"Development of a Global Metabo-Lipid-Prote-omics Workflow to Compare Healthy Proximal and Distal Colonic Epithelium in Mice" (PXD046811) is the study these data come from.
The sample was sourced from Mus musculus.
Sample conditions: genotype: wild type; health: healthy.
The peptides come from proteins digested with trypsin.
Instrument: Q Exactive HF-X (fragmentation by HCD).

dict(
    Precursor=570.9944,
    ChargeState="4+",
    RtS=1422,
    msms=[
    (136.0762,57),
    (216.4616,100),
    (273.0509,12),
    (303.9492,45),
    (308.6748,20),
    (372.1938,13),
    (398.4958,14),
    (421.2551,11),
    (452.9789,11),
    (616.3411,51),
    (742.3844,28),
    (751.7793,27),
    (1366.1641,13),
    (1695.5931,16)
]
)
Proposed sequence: MDNHRDSENSGDSGYPSEKR, 0.60; or another sequence or form, 0.40
Fragment ions:
imm(Y)	136.0762
y_5^2	308.6748
y_5	616.3411
b_14^2	751.7793